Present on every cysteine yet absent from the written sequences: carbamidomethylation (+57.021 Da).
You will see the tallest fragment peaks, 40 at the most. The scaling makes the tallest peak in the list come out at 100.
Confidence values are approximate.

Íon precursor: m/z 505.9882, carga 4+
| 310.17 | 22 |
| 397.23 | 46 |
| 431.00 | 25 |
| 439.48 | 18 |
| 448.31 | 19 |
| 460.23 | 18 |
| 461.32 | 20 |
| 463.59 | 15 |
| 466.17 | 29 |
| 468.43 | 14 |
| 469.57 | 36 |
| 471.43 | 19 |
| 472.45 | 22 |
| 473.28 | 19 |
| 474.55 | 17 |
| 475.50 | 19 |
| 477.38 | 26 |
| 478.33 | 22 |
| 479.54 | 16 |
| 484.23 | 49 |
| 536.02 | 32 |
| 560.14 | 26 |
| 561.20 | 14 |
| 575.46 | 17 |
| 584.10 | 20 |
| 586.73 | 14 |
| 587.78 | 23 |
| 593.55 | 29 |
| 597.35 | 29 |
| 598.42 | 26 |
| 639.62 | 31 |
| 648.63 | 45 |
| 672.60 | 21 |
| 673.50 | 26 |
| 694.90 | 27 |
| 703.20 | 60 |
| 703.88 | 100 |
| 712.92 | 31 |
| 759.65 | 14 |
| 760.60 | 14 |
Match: ELTTEIDNNIEQISSYK and an aluminium ion in place of three protons (+23.958 Da), position not fixed by the fragments
Match confidence: 40%
Next best: none in contention
Observed mass: 2019.924 Da
Matched peaks: {"484.23": "y4", "397.23": "y3", "648.63": "b11²⁺", "597.35": "y5", "310.17": "y2", "575.46": "b10-H2O²⁺"}

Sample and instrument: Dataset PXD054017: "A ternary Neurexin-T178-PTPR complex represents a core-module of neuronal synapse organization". Species listed for the study: Mus musculus and Rattus norvegicus. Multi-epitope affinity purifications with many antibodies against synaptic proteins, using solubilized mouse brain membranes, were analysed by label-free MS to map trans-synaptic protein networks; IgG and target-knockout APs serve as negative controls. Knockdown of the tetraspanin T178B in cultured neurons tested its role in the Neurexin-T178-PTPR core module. Experimental condition: material: brain membrane fraction; genotype: HA-CBLN1 knock-in; treatment: affinity purification with anti-HA-CBLN1; method: Orbitrap Elite, CID top10. Protease for the digest: trypsin. Expect fragment mass errors of up to 0.5 m/z.